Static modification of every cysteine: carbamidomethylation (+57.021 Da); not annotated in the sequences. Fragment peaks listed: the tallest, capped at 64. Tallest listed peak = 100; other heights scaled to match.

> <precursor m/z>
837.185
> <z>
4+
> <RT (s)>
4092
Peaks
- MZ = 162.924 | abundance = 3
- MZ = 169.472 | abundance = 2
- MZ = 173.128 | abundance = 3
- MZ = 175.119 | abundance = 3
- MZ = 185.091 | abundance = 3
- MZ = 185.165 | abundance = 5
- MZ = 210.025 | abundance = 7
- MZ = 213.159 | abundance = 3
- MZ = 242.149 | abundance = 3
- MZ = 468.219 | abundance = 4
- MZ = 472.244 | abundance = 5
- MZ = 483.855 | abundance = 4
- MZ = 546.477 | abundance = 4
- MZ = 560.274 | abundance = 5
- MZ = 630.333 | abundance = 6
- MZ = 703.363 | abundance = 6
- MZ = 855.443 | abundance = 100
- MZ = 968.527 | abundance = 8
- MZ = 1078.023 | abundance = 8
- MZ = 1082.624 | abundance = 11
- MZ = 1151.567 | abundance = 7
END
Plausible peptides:
1) VICVLSHPIKNTNDANSCQIIIPQNQVNR, probability 0.60
Observed mass: 3344.711 Da
Fragment matches:
y1: 175.119
a2: 185.165
b2: 213.159
int QI: 242.149
int PQNQ: 468.219
y5: 630.333
y7: 855.443
y8: 968.527

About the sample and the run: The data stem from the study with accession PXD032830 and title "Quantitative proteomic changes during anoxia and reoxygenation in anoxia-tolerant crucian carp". The study asks how the proteome of the anoxia-tolerant crucian carp responds to anoxia and reoxygenation. Brain, heart and liver from fish kept in normoxia, five days of anoxia, or five days of anoxia plus one day of reoxygenation (six fish per group) were analysed by label-free proteomics. The sample: organism: Carassius carassius. Proteolysis was carried out with trypsin. Tandem mass spectra were obtained on Q Exactive.